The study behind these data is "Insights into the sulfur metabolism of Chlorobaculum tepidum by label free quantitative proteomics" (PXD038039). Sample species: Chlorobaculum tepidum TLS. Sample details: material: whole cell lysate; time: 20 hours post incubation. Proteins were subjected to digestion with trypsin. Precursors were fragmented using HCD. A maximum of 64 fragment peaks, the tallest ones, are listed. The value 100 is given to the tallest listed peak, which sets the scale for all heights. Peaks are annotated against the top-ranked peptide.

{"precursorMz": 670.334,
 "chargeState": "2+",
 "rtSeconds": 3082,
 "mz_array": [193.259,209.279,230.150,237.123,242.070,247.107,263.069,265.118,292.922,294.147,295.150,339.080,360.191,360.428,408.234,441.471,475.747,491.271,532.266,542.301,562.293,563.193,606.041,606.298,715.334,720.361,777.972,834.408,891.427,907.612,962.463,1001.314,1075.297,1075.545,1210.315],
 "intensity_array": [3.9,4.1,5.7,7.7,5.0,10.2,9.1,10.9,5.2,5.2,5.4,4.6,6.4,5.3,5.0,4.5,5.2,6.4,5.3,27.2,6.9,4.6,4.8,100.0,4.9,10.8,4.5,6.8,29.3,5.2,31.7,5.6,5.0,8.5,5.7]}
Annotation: 562.293: y6, 720.361: y8, 834.408: y9, 891.427: y10, 962.463: y11, 1075.545: y12, 265.118: b2, 247.107: b2-H2O, 360.191: b3-H2O, 237.123: a2
Possible sequences: {"YTIAGNGTGTTGAR": "highly likely, 90%"}
Chemical formula: C55H90N18O21 | Calculated monoisotopic mass: 1338.6528 Da | Explained intensity: 34% | Bonds covered: 6 of 13 | Protein: Oxidoreductase, FAD-binding (CT0565, Q8KEW7) | Precursor neutral mass: 1338.653 Da